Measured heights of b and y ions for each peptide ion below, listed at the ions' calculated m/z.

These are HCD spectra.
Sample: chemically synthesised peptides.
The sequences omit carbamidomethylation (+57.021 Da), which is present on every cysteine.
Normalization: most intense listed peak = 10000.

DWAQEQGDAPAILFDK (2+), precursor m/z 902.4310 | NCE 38
> 147.113 : 2600 y1
> 262.140 : 5298 y2
> 302.114 : 10000 b2
> 373.151 : 2900 b3
> 409.208 : 6201 y3
> 501.209 : 800 b4
> 522.292 : 5898 y4
> 630.252 : 500 b5
> 635.376 : 2000 y5
> 706.413 : 500 y6
> 803.466 : 4900 y7
> 874.503 : 1801 y8
> 989.530 : 500 y9
> 1046.552 : 1600 y10
> 1174.610 : 400 y11
> 1303.653 : 400 y12

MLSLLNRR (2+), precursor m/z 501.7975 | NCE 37
> 175.119 : 10000 y1
> 245.132 : 6025 b2
> 279.677 : 513 y4^2
> 331.220 : 641 y2
> 332.164 : 3333 b3
> 336.219 : 1282 y5^2
> 379.735 : 3975 y6^2
> 436.277 : 4487 y7^2
> 445.263 : 1410 y3
> 558.347 : 1666 y4
> 671.431 : 769 y5
> 758.463 : 3462 y6
> 828.476 : 769 b7
> 871.547 : 641 y7

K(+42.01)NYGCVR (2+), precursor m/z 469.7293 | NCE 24
> 175.119 : 1400 y1
> 274.187 : 600 y2
> 285.156 : 5098 b2
> 434.218 : 700 y3
> 448.219 : 1600 b3
> 491.239 : 5098 y4
> 654.303 : 10000 y5
> 768.346 : 4900 y6

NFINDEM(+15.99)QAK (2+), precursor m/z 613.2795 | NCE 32
> 147.113 : 700 y1
> 218.150 : 800 y2
> 262.119 : 7798 b2
> 346.208 : 1100 y3
> 375.203 : 3701 b3
> 482.724 : 100 y8^2
> 493.244 : 1500 y4
> 604.273 : 600 b5
> 622.286 : 1899 y5
> 737.313 : 2700 y6
> 851.356 : 10000 y7
> 964.440 : 7002 y8